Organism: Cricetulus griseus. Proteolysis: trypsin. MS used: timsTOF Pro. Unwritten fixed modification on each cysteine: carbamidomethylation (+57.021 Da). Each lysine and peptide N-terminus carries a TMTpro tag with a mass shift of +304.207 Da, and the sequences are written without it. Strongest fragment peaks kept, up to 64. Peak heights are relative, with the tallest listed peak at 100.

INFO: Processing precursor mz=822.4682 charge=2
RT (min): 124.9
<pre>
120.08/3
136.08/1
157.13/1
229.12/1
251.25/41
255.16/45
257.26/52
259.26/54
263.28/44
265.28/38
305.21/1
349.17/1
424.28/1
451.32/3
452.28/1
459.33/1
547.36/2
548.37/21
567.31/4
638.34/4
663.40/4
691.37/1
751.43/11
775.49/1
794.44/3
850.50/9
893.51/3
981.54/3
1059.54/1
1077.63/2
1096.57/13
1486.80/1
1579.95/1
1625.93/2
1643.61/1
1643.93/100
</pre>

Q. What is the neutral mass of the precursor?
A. Take the m/z, subtract 1.00728, multiply what remains by 2, and you get 1642.922 Da.

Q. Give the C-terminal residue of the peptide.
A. K, that is, lysine.

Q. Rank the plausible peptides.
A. FDAIVMDPK (high, 99%)

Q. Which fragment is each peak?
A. immonium F 120.08, cleaved tag 305.21, y1 451.32, b1 452.28, y2 548.37, b2 567.31, b3 638.34, y3 663.40, b4 751.43, y4 794.44, b5 850.50, y5 893.51, b6 981.54, y7 1077.63, b7 1096.57, parent 1643.93

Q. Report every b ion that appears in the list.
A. b1, b2, b3, b4, b5, b6 and b7.

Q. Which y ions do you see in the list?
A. y1, y2, y3, y4, y5 and y7.